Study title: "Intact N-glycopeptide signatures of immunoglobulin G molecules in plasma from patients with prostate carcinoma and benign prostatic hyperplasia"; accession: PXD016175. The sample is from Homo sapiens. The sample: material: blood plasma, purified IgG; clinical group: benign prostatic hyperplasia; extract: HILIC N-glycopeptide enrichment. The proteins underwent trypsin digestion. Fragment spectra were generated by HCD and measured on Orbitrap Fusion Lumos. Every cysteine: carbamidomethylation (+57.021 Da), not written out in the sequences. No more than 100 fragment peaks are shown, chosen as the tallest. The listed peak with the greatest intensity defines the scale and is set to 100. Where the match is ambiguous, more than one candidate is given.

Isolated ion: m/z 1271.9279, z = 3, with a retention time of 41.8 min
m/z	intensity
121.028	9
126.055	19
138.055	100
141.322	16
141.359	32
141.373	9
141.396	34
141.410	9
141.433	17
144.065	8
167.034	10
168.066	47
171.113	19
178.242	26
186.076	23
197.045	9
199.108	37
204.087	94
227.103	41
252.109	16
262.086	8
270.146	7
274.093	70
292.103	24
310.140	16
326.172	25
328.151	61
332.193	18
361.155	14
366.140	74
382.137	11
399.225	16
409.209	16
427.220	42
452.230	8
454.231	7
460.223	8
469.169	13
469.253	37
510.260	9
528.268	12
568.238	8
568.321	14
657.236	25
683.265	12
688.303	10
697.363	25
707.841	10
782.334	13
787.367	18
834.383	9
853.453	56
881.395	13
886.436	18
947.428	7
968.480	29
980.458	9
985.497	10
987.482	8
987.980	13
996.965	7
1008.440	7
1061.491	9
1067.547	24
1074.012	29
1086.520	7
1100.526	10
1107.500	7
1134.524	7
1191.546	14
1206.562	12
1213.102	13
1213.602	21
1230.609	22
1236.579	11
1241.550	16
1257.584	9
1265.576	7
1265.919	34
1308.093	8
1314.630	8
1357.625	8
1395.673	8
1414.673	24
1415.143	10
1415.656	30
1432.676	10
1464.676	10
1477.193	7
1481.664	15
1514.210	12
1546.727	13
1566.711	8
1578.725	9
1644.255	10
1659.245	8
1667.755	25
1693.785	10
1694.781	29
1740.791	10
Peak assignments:
y3 +NAK	332.193
y4 +H	469.253
y5 +V	568.321
y6 +E	697.363
y8 +GV	853.453
y9 +D	968.480
y10 +V	1067.547
y11 +Y	1230.609
y12 +W[Oxidation]	1432.676
y13 +N	1546.727
y14 +F	1693.785
y18(2+)	1074.012
y22(2+)	1308.093
y23(2+) +V	1357.625
y24(2+) +D	1415.143
y25(2+) +V	1464.676
y26(2+) +V	1514.210
b2 +TP	199.108
b3 +E	328.151
b4 +V	427.220
b5 +T	528.268
b6 +C	688.303
b7 +V	787.367
b8 +V	886.436
b9 +V	985.497
b10 +D	1100.526
b15	1667.755
b15(2+)	834.383
b17(2+) +PE	947.428
b18(2+) +V	996.965
b20(2+) +QF	1134.524
b21(2+) +N	1191.546
y4-NH3	452.230
y12-H2O	1414.673
y12-NH3	1415.656
y12-H2O(2+)	707.841
b3-H2O	310.140
b4-H2O	409.209
b5-H2O	510.260
a2	171.113
a4	399.225
parent-H2O(3+)	1265.919
int PE	227.103
int HN	252.109
int TC	262.086
int PEV	326.172
int VTC	361.155
int HED	382.137
int PEVQ	454.231
int VTCV	460.223
int SHED	469.169
Ranked matches: {"TPEVTCVVVDVSHEDPEVQFNW[Oxidation]YVDGVEVHNAK": "90%"}
Modified residues: oxidation on W22
Calculated mass: 3812.7628 Da
Mass error: -0.2 ppm
Matched intensity: 50%
Backbone bonds with an ion: 24 of 32
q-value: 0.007
Measured neutral mass: 3812.762 Da
Order taken from the database: T1-P2, S12-D15, P16-E17, G26-V27, N31-K33